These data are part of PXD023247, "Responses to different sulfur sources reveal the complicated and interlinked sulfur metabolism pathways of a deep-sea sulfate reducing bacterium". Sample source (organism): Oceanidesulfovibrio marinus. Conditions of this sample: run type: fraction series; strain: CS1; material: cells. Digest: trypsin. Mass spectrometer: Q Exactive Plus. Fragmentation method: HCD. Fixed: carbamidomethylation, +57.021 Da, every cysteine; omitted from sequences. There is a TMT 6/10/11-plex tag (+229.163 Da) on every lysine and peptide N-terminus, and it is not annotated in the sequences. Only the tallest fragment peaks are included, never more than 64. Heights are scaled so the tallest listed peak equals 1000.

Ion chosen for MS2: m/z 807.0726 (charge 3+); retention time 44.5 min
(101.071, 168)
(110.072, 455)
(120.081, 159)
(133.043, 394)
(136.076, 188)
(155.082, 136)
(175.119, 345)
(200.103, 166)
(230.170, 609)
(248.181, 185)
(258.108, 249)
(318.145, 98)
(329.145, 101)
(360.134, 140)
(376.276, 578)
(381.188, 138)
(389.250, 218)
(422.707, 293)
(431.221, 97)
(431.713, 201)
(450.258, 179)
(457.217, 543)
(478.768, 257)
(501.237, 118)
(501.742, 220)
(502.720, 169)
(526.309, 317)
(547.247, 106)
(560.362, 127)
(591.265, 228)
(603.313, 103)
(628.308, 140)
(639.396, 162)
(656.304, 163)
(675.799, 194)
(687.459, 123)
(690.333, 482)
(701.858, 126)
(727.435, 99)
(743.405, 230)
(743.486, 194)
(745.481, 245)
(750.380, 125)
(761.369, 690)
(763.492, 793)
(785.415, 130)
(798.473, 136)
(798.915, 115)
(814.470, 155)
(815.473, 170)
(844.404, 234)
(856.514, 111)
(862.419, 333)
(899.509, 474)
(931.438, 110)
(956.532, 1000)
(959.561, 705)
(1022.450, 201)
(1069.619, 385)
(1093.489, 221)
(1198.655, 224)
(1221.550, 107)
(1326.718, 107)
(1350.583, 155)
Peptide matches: {"MDDVATCAQEIGPYLHTLR": "99%"}
Chemical formula: C101[13C]4H168N27[15N]O33S2; Error: +3.5 ppm; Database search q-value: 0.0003; From protein: GAF domain-containing protein (DQK91_13385, A0A6P1ZES4); Position in protein: 1-19; Taxon: Oceanidesulfovibrio marinus; Measured neutral mass: 2418.196 Da; Order not shown by the fragments: M1-D3, P13-Y14, T17-L18
Explained peaks:
175.119,y_1 +R
389.250,y_3 +TL
526.309,y_4 +H
639.396,y_5 +L
899.509,y_7 +PY
450.258,y_7 2+
956.532,y_8 +G
478.768,y_8 2+
1069.619,y_9 +I
1198.655,y_10 +E
1326.718,y_11 +Q
591.265,b_3 +MDD
690.333,b_4 +V
761.369,b_5 +A
862.419,b_6 +T
1022.450,b_7 +C
1093.489,b_8 +A
1221.550,b_9 +Q
1350.583,b_10 +E
844.404,b_6-H2O
155.082,internal-GP
200.103,internal-AQ
258.108,internal-QE
318.145,internal-GPY
329.145,internal-AQE
360.134,internal-CAQ
101.071,imm Q
110.072,imm H
133.043,imm C(cam)
136.076,imm Y
230.170,intact tag